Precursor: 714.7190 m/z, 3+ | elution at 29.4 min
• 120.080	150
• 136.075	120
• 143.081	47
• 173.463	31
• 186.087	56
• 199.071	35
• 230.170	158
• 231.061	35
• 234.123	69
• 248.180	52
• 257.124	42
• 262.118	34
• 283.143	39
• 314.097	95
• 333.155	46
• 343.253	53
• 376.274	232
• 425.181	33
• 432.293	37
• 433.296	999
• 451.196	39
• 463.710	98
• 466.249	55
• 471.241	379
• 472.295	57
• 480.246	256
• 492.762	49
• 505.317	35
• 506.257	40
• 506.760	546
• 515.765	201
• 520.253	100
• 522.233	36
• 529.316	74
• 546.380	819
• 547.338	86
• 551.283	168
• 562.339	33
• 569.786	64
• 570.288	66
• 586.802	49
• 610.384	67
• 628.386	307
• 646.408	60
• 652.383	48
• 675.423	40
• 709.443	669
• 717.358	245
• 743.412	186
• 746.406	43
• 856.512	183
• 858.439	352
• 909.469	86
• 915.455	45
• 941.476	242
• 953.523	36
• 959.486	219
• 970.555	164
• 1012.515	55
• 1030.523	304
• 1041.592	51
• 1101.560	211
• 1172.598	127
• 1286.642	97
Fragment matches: 376.274 is y1 +K[TMT6plex]; 433.296 is y2 +G; 546.380 is y3 +L; 709.443 is y4 +Y; 856.512 is y5 +F; 970.555 is y6 +N; 1041.592 is y7 +A; 343.253 is b1 +[TMT6plex]-I; 472.295 is b2 +E; 529.316 is b3 +G; 628.386 is b4 +V; 743.412 is b5 +D; 858.439 is b6 +D; 959.486 is b7 +T; 1030.523 is b8 +A; 1101.560 is b9 +A; 1172.598 is b10 +A; 1286.642 is b11 +N; 953.523 is y6-NH3; 941.476 is b7-H2O; 1012.515 is b8-H2O; 143.081 is internal-AA; 186.087 is internal-AN; 231.061 is internal-DD; 234.123 is internal-NF-CO; 257.124 is internal-AAN; 262.118 is internal-NF; 333.155 is internal-ANF; 425.181 is internal-NFY; 120.080 is immonium F; 136.075 is immonium Y; 230.170 is whole tag
Proposed sequence: [TMT6plex]-IEGVDDTAAANFYLGK[TMT6plex] (firm)
Molecular formula: C91[13C]8H154N20[15N]2O30
Protein: 60S ribosomal protein l33-like protein (CTHT_0057640, G0SCL3)
Protein positions: 34-49

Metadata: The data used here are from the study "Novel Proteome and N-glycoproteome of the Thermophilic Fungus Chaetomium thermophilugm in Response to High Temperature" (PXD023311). The sample was taken from Thermochaetoides thermophila. The sample: strain: CGMCC 3.17990; material: mycelium; medium: CCM medium; time: 3 days growth; temperature: 30, 50 and 55 °C mixed in one TMT set; fraction: 8. Cleaved with trypsin. The peptide ions were fragmented by HCD; the mass spectrometer was Q Exactive Plus.